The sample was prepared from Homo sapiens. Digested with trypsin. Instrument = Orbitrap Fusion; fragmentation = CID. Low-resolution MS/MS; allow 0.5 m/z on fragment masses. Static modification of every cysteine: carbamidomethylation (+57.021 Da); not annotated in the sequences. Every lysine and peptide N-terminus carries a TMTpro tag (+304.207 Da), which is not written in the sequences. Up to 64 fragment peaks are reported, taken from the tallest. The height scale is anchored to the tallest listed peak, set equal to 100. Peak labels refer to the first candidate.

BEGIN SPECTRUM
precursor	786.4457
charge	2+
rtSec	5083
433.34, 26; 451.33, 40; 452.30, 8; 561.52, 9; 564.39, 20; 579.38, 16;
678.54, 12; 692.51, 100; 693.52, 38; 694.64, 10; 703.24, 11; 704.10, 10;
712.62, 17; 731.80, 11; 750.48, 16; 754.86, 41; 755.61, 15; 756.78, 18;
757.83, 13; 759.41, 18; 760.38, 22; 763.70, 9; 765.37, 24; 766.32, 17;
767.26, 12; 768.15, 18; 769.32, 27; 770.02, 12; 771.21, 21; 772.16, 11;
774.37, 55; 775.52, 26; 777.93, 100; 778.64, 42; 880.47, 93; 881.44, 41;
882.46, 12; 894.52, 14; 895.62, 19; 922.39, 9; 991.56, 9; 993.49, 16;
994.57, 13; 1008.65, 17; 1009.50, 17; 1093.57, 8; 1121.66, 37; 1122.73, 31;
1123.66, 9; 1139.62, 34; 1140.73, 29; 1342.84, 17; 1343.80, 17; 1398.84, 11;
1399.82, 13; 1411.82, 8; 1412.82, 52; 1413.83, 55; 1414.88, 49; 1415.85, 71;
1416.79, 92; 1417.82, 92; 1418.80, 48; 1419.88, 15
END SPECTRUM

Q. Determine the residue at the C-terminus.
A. K (lysine).

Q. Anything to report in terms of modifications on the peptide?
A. None to report.

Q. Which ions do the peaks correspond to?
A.
433.34	b1
451.33	y1
452.30	y1 iso1
564.39	b2
579.38	y2
678.54	b3
692.51	y3
693.52	y3 iso1
765.37	b4
880.47	b5
881.44	b5 iso1
894.52	y5
991.56	y6-NH3
993.49	b6
1008.65	y6
1093.57	a7
1121.66	b7
1122.73	b7 iso1
1139.62	y7
1140.73	y7 iso1

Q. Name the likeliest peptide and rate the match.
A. QMNSDLQK (almost certain, 99%)

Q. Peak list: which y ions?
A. y1, y2, y3, y5, y6 and y7.

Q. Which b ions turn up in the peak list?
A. b1, b2, b3, b4, b5, b6 and b7.

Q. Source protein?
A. Centromere protein F (CENPF, P49454), residues 844 to 851.